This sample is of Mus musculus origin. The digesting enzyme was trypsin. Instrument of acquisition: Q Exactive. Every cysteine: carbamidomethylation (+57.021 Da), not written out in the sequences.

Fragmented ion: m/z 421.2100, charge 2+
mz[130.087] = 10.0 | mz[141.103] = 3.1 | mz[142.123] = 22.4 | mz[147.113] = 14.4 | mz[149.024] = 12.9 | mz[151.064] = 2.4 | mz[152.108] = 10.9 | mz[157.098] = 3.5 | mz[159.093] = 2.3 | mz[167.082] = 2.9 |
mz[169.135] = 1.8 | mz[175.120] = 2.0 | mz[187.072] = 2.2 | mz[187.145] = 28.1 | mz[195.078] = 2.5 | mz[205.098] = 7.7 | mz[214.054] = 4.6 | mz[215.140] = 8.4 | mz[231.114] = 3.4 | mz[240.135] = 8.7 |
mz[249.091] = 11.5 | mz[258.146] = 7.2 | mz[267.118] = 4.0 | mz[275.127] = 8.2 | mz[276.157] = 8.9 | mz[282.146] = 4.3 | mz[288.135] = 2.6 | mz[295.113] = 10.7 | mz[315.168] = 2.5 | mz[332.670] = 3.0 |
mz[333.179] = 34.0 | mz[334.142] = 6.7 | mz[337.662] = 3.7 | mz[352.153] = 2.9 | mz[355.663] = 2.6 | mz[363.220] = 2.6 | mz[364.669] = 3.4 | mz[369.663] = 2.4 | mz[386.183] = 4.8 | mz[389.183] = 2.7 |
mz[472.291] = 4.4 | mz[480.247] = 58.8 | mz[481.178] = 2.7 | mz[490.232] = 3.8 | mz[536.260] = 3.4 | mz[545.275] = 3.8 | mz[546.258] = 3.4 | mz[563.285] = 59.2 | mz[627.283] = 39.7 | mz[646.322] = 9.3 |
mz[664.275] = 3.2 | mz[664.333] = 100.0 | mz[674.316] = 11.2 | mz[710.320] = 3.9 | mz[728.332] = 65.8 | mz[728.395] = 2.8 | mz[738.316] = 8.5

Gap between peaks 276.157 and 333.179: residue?
With a residue mass of 57.021, glycine (G) matches the gap of 57.022.

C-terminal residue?
Lysine (K)

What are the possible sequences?
#1 LTM[Oxidation]FGEK: 99%

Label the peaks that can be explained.
130.087 → y1-NH3
147.113 → y1
187.072 → internal GE
187.145 → a2
205.098 → internal FG
215.140 → b2
249.091 → internal TM[Oxidation]
258.146 → y2-H2O
267.118 → internal M[Oxidation]F-CO
276.157 → y2
295.113 → internal M[Oxidation]F
315.168 → y3-H2O
332.670 → y6-CH4SO++
333.179 → y3
334.142 → internal FGE
355.663 → y6-H2O++
364.669 → y6++
480.247 → y4
481.178 → internal M[Oxidation]FGE
563.285 → y5-CH4SO
627.283 → y5
664.333 → y6-CH4SO
710.320 → y6-H2O
728.332 → y6

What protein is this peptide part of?
Myosin regulatory light chain 2, ventricular/cardiac muscle isoform (Myl2, P51667), residues 83 to 89; it is shared, with other genes numbering 9.

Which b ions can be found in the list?
b2.